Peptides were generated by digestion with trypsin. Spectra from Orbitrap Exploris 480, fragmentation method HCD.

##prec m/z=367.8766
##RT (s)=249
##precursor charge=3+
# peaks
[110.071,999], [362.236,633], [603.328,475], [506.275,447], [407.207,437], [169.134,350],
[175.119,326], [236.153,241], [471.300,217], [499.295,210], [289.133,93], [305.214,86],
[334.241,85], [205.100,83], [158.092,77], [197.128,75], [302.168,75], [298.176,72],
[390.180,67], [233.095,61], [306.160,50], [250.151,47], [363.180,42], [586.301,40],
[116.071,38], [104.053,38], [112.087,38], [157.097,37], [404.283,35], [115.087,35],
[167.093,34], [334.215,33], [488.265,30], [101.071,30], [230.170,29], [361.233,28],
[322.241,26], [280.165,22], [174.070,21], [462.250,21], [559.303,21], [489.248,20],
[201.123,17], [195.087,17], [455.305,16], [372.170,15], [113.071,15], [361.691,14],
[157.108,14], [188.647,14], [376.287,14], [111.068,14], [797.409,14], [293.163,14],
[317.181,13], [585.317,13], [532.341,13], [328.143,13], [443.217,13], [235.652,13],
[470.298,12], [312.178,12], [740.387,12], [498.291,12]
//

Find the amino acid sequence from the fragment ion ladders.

Precursor (3+) at m/z 367.8766: neutral mass 1100.608 Da.

The y-ion series, read from the C-terminus, with a start of 19.018 (water plus a proton):
y1 175.119: +156.101 = R
y2 306.160: +131.041 = M
y3 407.207: +101.047 = T
y4 506.275: +99.068 = V
y5 603.328: +97.053 = P
y6 740.387: +137.059 = H
Beyond the last y ion, up to the whole peptide (MH+): 361.23 = G with the terminal +304.21

Series: b; read from: N-terminus; start: a proton (1.007):
b1 362.236: +361.229 = G with the terminal +304.21
b2 499.295: +137.059 = H

The peptide matched here is [TMTpro]-GHPVTMR; its mass is calculated as 1100.609 Da.

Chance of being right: 0.99
Annotated peaks: 110.07 [imm H], 362.24 [b1], 603.33 [y5], 506.28 [y4], 407.21 [y3], 169.13 [internal PV-CO], 175.12 [y1], 471.30 [a2], 499.30 [b2], 289.13 [y2-NH3], 305.21 [tag ion], 334.24 [a1], 205.10 [internal TM-CO], 158.09 [y1-NH3], 197.13 [internal PV], 302.17 [y5++], 298.18 [internal PVT], 390.18 [y3-NH3], 233.10 [internal TM], 306.16 [y2], 250.15 [b2++], 586.30 [y5-NH3], 104.05 [imm M], 112.09 [imm R-NH3], 488.27 [y4-H2O], 280.17 [internal PVT-H2O], 489.25 [y4-NH3], 201.12 [internal VT], 361.69 [y6-H2O++], 157.11 [y1-H2O], 293.16 [y5-H2O++], 585.32 [y5-H2O], 740.39 [y6]